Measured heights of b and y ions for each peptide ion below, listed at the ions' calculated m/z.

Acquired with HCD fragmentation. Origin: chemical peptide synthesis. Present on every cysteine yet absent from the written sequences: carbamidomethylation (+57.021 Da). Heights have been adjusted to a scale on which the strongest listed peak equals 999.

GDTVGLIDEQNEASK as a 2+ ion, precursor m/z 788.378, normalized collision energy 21
147.113|86 (y_1)
234.145|129 (y_2)
274.103|271 (b_3)
305.182|111 (y_3)
373.172|230 (b_4)
430.193|139 (b_5)
434.225|53 (y_4)
517.243|29 (y_9(2+))
543.277|473 (b_6)
548.267|95 (y_5)
602.296|46 (y_11(2+))
651.830|193 (y_12(2+))
656.361|321 (b_7)
676.326|97 (y_6)
702.354|108 (y_13(2+))
771.388|107 (b_8)
805.369|167 (y_7)
900.431|35 (b_9)
920.396|999 (y_8)
1033.480|789 (y_9)
1146.564|183 (y_10)
1203.585|831 (y_11)
1271.575|48 (b_12)
1302.654|32 (y_12)
1429.644|22 (b_14)

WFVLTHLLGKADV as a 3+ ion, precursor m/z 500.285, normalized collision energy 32
118.086|204 (y_1)
233.113|391 (y_2)
304.150|88 (y_3)
334.155|293 (b_2)
392.711|26 (b_6(2+))
426.751|855 (y_8(2+))
432.245|202 (y_4)
477.274|602 (y_9(2+))
489.267|849 (y_5)
533.816|723 (y_10(2+))
583.351|802 (y_11(2+))
598.353|514 (b_10(2+))
602.351|999 (y_6)
633.872|52 (b_11(2+))
656.885|757 (y_12(2+))
715.435|626 (y_7)
852.494|349 (y_8)
953.541|290 (y_9)
1066.625|197 (y_10)
1067.604|120 (b_9)

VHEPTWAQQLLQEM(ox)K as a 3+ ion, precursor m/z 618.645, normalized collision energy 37
147.113|131 (y_1)
237.135|524 (b_2)
294.148|356 (y_2)
366.177|999 (b_3)
375.682|53 (b_6(2+))
411.201|146 (b_7(2+))
423.191|145 (y_3)
539.259|41 (b_9(2+))
551.249|229 (y_4)
564.278|314 (b_5)
664.333|581 (y_5)
750.357|570 (b_6)
777.417|282 (y_6)
821.394|322 (b_7)
905.476|57 (y_7)
949.453|169 (b_8)
1033.535|41 (y_8)
1077.511|157 (b_9)

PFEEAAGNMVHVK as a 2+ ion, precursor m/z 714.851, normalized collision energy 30
147.113|97 (y_1)
245.128|999 (b_2)
246.181|187 (y_2)
374.171|685 (b_3)
383.240|562 (y_3)
482.309|144 (y_4)
503.214|509 (b_4)
528.269|32 (y_10(2+))
574.251|324 (b_5)
592.264|539 (b_11(2+))
613.349|105 (y_5)
641.798|109 (b_12(2+))
645.288|178 (b_6)
666.324|168 (y_12(2+))
727.392|135 (y_6)
784.413|839 (y_7)
816.352|41 (b_8)
855.451|885 (y_8)
926.488|820 (y_9)
947.393|136 (b_9)
1046.461|128 (b_10)
1055.530|687 (y_10)
1183.520|113 (b_11)
1184.573|982 (y_11)
1282.589|34 (b_12)
1331.641|310 (y_12)

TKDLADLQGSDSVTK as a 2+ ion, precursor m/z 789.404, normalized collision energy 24
147.113|153 (y_1)
230.150|701 (b_2)
248.160|406 (y_2)
345.177|393 (b_3)
347.229|71 (y_3)
434.261|349 (y_4)
458.261|310 (b_4)
529.298|374 (b_5)
549.288|71 (y_5)
636.320|83 (y_6)
644.325|461 (b_6)
693.341|803 (y_7)
716.352|60 (b_14(2+))
738.881|230 (y_14(2+))
757.409|361 (b_7)
821.400|472 (y_8)
885.468|325 (b_8)
934.484|636 (y_9)
942.489|55 (b_9)
1029.521|33 (b_10)
1049.511|771 (y_10)
1120.548|753 (y_11)
1144.548|175 (b_11)
1231.580|56 (b_12)
1233.632|390 (y_12)
1330.649|255 (b_13)
1348.659|999 (y_13)
1431.696|98 (b_14)

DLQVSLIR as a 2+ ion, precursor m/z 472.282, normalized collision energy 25
175.119|149 (y_1)
229.118|562 (b_2)
244.663|43 (y_4(2+))
288.203|173 (y_2)
294.197|3 (y_5(2+))
357.177|580 (b_3)
358.227|347 (y_6(2+))
401.287|132 (y_3)
414.769|41 (y_7(2+))
456.245|101 (b_4)
488.319|916 (y_4)
543.277|16 (b_5)
587.388|999 (y_5)
656.361|4 (b_6)
715.446|657 (y_6)
769.445|3 (b_7)

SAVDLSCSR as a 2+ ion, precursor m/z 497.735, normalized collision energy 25
159.076|488 (b_2)
175.119|18 (y_1)
258.145|205 (b_3)
262.151|36 (y_2)
311.652|39 (y_5(2+))
373.172|166 (b_4)
418.700|309 (y_7(2+))
422.182|141 (y_3)
454.219|19 (y_8(2+))
486.256|60 (b_5)
509.214|611 (y_4)
573.288|13 (b_6)
622.298|420 (y_5)
733.319|2 (b_7)
737.325|999 (y_6)
820.351|1 (b_8)
836.393|354 (y_7)
907.430|8 (y_8)

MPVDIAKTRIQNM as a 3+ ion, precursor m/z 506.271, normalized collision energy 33
150.058|190 (y_1)
229.101|38 (b_2)
264.101|80 (y_2)
328.169|62 (b_3)
443.196|69 (b_4)
445.747|43 (y_7(2+))
481.266|61 (y_8(2+))
506.784|36 (b_9(2+))
537.808|91 (y_9(2+))
556.280|25 (b_5)
595.322|331 (y_10(2+))
627.355|35 (b_11(2+))
644.856|323 (y_11(2+))
661.345|77 (y_5)
684.377|78 (b_12(2+))
693.382|999 (y_12(2+))
755.412|34 (b_7)
762.393|220 (y_6)
890.488|165 (y_7)
961.525|276 (y_8)
1074.609|72 (y_9)
1189.636|118 (y_10)